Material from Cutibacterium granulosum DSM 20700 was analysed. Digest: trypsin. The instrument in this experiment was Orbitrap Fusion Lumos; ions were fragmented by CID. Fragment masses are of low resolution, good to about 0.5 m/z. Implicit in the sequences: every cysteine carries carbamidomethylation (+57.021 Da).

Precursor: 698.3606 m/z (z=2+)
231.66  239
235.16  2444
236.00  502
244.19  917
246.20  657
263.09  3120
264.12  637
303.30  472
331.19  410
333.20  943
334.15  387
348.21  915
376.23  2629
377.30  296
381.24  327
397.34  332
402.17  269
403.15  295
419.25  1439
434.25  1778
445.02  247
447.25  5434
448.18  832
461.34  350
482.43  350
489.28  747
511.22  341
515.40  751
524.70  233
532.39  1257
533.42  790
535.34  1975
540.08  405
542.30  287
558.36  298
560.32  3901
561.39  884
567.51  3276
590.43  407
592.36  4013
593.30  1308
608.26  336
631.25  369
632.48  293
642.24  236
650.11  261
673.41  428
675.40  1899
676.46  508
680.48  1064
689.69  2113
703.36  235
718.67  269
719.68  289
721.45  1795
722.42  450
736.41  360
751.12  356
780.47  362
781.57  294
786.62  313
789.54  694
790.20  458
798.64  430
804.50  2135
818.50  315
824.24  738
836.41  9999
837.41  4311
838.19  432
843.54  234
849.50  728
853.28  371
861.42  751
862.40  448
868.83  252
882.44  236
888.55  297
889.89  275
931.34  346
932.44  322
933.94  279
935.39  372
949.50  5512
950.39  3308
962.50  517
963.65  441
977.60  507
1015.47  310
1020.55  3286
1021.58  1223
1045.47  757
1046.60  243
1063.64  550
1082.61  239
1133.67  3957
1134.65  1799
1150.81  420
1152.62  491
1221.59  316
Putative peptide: YVLAIDEGTTSAR
Confidence: confident, 99%
Chemical formula: C60H98N16O22 | Residues the ladder does not order: Y1-V2
Ion assignments: 235.16 a(2), 246.20 y(2), 263.09 b(2), 333.20 y(3), 348.21 a(3), 376.23 b(3), 377.30 b(3) iso1, 434.25 y(4), 447.25 b(4), 448.18 b(4) iso1, 532.39 a(5), 535.34 y(5), 542.30 b(5)-H2O, 560.32 b(5), 561.39 b(5) iso1, 567.51 y(11)^2, 592.36 y(6), 593.30 y(6) iso1, 675.40 b(6), 676.46 b(6) iso1, 689.69 parent-H2O^2, 703.36 y(7)-H2O, 721.45 y(7), 722.42 y(7) iso1, 804.50 b(7), 818.50 y(8)-H2O, 836.41 y(8), 837.41 y(8) iso1, 843.54 b(8)-H2O, 861.42 b(8), 862.40 b(8) iso1, 949.50 y(9), 950.39 y(9) iso1, 962.50 b(9), 1020.55 y(10), 1021.58 y(10) iso1, 1045.47 b(10)-H2O, 1046.60 b(10)-H2O iso1, 1063.64 b(10), 1133.67 y(11), 1134.65 y(11) iso1, 1221.59 b(12)